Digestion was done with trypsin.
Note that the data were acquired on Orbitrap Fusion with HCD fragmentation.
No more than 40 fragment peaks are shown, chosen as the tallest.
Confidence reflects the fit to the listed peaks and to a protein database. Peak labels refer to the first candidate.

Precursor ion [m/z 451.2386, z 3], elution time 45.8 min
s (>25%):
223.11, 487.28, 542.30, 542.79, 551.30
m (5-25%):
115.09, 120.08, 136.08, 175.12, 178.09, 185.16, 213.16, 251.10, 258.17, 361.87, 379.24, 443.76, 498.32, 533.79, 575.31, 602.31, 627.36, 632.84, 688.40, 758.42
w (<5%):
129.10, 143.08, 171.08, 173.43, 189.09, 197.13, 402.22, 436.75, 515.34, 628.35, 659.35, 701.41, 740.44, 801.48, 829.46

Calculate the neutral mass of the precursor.
(m/z − 1.00728) × 3 = 1350.694 Da.

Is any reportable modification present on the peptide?
Modifications to report: none.

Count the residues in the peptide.
Residues: 11.

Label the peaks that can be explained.
175.12	y1
515.34	y4
258.17	y4^2
379.24	y6^2
443.76	y7^2
487.28	y8^2
551.30	y9^2
632.84	y10^2
251.10	b2
498.32	y4-NH3
627.36	y5-NH3
740.44	y6-NH3
542.30	y9-H2O^2
542.79	y9-NH3^2
223.11	a2
136.08	imm Y

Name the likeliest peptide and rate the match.
SYQSELEALRR, probability 99%

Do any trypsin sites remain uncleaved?
No cut occurred after R10, so the count is 1.